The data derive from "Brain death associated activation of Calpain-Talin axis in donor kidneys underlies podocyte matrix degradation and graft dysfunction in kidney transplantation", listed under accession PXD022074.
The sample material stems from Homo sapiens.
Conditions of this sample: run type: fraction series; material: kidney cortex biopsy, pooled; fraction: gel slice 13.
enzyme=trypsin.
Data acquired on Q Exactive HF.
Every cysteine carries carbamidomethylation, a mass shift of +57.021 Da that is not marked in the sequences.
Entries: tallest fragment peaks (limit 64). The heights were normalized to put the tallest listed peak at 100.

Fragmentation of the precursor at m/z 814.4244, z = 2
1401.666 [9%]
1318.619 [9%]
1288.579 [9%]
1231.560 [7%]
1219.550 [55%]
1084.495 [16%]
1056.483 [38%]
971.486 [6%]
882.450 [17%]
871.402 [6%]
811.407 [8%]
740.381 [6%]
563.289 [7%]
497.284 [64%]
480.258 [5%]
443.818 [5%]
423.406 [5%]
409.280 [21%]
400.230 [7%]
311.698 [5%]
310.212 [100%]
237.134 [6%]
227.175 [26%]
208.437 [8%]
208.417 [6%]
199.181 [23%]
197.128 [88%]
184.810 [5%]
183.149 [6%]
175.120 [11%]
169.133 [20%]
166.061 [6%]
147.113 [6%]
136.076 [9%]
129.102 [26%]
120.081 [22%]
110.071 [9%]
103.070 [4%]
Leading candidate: LLLGFSDAMTFKER
Confidence in the match: low
Other candidates: ILLGFSDAMTFKER (low)
These differ only by I and L, which have the same mass.
Labelled peaks, assuming the first: Imm-F 120.081 | y1 175.120 | a2 199.181 | b2 227.175 | y6 811.407 | y7 882.450 | y9 1084.495 | y10 1231.560 | y11 1288.579 | y12 1401.666